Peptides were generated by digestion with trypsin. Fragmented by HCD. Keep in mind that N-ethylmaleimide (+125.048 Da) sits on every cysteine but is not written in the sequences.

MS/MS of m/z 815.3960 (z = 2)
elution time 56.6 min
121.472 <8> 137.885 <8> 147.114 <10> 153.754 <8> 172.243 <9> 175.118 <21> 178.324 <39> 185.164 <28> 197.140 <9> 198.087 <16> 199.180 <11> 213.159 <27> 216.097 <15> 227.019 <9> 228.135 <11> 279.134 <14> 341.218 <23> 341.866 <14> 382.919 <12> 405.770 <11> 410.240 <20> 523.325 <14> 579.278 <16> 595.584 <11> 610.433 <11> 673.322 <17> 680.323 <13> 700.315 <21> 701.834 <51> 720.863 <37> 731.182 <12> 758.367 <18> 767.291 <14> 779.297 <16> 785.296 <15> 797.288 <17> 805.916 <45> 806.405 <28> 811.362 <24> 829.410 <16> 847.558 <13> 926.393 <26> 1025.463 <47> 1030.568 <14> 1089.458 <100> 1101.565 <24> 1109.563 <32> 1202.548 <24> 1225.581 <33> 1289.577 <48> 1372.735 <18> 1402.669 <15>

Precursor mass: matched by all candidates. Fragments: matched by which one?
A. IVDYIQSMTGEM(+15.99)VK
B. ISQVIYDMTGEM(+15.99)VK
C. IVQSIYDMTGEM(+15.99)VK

C

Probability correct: 0.99
What each peak is:
- y9, 1089.458
- y11, 1289.577
- y9-CH4SO, 1025.463
- y11-CH4SO, 1225.581
- a2, 185.164
- parent-H2O^2+, 806.405
- b2, 213.159
- y8, 926.393
- y10, 1202.548
- y7, 811.362
- b3, 341.218
- y12-H2O^2+, 700.315
- b4-H2O, 410.240
- y5, 579.278
- b5-H2O, 523.325
- y6, 680.323
- y1, 147.114